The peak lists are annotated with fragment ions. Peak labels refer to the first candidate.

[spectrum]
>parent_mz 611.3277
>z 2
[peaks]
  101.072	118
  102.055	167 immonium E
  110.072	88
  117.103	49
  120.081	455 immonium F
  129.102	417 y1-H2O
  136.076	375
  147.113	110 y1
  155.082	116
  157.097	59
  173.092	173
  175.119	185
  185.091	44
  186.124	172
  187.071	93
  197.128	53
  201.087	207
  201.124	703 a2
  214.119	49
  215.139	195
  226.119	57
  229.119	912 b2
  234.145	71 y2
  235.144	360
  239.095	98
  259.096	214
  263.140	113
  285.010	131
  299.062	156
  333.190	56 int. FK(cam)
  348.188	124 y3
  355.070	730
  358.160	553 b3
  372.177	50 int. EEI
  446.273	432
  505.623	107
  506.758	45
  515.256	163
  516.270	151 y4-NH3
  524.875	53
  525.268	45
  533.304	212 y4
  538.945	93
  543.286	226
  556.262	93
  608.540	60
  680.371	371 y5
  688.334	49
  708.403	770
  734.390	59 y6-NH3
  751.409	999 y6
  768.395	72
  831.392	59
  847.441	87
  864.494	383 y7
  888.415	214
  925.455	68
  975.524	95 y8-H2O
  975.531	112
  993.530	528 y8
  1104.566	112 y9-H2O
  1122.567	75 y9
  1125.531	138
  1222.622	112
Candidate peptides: {"VEEIAFK(cam)NSK": "good, 90%"}
PTMs: carbamidomethylation on K7 | Elemental formula: C54H88N14O18 | Precursor mass error: +0.6 ppm | Matched intensity: 49% | Bond coverage: 9 of 9 | Source protein: Acetyl-CoA carboxylase, putative (Tb08.10K10.720, Q57YR7) | Residues: 433-442

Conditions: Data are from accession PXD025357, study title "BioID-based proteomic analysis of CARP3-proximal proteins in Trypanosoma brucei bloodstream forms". This one is from Trypanosoma brucei. Sample conditions: material: cells; time: bloodstream form. Cleaved with trypsin. The instrument was Q Exactive. These are deconvoluted peaks, so an ion of higher charge, the precursor included, can appear at its 1+ m/z.